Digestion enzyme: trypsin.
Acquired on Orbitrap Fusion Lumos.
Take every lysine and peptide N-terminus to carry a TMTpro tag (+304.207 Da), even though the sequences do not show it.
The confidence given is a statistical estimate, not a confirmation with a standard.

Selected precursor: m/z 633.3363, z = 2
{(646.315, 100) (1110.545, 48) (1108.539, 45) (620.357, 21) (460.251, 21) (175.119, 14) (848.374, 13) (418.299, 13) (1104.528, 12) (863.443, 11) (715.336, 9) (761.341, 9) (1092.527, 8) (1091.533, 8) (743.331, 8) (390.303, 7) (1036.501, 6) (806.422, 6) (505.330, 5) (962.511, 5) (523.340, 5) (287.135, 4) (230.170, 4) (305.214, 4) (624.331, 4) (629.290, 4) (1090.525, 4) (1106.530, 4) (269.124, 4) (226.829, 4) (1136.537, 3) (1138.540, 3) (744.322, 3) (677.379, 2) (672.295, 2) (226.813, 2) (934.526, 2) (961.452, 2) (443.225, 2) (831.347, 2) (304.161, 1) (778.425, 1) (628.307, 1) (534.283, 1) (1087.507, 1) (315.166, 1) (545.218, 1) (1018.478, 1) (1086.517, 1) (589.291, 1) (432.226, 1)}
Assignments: 175.12 (y1) | 287.14 (y2-NH3) | 304.16 (y2) | 305.21 (tag ion) | 390.30 (a1) | 418.30 (b1) | 443.23 (y4-NH3) | 460.25 (y4) | 505.33 (b2) | 589.29 (y5) | 620.36 (b3) | 624.33 (precursor-H2O++) | 628.31 (y6-H2O) | 629.29 (y6-NH3) | 646.32 (y6) | 677.38 (b4) | 743.33 (y7-H2O) | 744.32 (y7-NH3) | 761.34 (y7) | 778.43 (a5) | 806.42 (b5) | 831.35 (y8-NH3) | 848.37 (y8) | 863.44 (b6) | 962.51 (b7)
Candidates, best first:
1. ISN[Deamidated]GEGVER, 99%
Modified residues: deamidation on N3
Theoretical neutral mass: 1264.6584 Da
Intensity explained: 59%
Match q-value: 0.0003
Residues whose order the peaks leave open: none